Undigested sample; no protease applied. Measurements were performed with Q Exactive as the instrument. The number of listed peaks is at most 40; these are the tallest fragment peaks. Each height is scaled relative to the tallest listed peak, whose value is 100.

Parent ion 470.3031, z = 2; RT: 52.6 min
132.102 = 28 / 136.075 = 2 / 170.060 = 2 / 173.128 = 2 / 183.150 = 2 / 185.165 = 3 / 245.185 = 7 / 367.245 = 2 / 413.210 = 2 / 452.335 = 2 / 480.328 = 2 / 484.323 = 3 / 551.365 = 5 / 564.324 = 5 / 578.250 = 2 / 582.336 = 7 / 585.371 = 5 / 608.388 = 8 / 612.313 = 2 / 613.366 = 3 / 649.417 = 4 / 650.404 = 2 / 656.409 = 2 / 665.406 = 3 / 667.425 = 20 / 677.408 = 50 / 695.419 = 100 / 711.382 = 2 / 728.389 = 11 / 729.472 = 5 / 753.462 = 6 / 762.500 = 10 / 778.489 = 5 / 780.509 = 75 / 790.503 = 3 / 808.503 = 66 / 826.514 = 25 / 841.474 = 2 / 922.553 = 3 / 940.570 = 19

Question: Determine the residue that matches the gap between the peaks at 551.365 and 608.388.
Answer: The interval measures 57.023 and matches glycine (G), residue mass 57.021.

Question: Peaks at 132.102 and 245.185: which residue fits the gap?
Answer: gap=113.083; residue=leucine or isoleucine (L/I); residue mass=113.084

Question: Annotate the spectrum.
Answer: 695.419 b7; 780.509 a8; 808.503 b8; 677.408 b7-H2O; 132.102 y1; 826.514 y8; 667.425 a7; 608.388 b6; 245.185 y2; 582.336 internal PRLAGS; 551.365 b5; 367.245 b3; 452.335 a4; 183.150 a2; 480.328 b4

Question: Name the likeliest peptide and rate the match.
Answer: LPRLAGSLL (0.99)

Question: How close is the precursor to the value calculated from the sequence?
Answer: Since the calculated m/z is 470.3029, the error works out to +0.4 ppm.

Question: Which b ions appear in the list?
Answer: b3, b4, b5, b6, b7 and b8.

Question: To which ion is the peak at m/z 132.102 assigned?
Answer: m/z 132.102, ion y1, the last residue (L), charge 1+.

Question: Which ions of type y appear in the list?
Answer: y1, y2 and y8.